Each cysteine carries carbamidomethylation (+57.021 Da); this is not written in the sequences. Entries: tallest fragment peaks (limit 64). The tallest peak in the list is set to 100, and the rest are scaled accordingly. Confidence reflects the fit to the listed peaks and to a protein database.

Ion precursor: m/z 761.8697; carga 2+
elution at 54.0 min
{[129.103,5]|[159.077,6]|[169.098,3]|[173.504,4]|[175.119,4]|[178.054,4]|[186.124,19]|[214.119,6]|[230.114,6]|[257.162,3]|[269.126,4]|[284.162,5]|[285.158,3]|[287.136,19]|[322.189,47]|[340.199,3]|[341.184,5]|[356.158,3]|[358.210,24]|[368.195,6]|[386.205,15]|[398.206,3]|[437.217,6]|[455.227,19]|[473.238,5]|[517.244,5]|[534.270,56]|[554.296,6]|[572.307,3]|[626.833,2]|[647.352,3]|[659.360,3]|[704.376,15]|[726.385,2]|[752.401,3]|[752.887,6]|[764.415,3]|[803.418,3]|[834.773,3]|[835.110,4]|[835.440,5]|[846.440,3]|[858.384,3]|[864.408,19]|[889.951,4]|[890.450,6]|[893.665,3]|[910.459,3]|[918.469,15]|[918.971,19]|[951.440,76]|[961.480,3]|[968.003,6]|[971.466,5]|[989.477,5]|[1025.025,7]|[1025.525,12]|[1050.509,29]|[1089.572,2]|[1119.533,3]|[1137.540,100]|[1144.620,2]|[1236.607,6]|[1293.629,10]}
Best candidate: TGAGVSVSCGIPDFR - near certain
Modified residues: only the fixed ones; Calculated monoisotopic mass: 1521.7246 Da; Precursor mass error: +0.2 ppm; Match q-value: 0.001; From protein: NAD-dependent protein deacetylase sirtuin-1 (SIRT1, Q96EB6); Neutral mass: 1521.725 Da; Residues the ladder does not order: T1-G2
Labelled peaks:
m/z 159.077: b2
m/z 175.119: y1
m/z 230.114: b3
m/z 269.126: b4-H2O
m/z 285.158: int(GAGV)
m/z 287.136: b4
m/z 322.189: y2
m/z 358.210: a5
m/z 368.195: b5-H2O
m/z 386.205: b5
m/z 437.217: y3
m/z 455.227: b6-H2O
m/z 473.238: b6
m/z 517.244: y4-NH3
m/z 534.270: y4
m/z 554.296: b7-H2O
m/z 572.307: b7
m/z 647.352: y5
m/z 704.376: y6
m/z 858.384: b10-H2O
m/z 864.408: y7
m/z 951.440: y8
m/z 961.480: a11
m/z 971.466: b11-H2O
m/z 989.477: b11
m/z 1050.509: y9
m/z 1119.533: y10-H2O
m/z 1137.540: y10
m/z 1236.607: y11
m/z 1293.629: y12

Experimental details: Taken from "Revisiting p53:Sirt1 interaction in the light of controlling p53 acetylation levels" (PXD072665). Organism: Homo sapiens. Sample conditions: material: recombinant acetylated p53 with Sirt1; genotype: p53 wild type (tetrameric), acetylated by p300; treatment: Sirt1 deacetylation with NAD+; time: 0 min after Sirt1 addition; extract: ArgC digest. The method of fragmentation was HCD.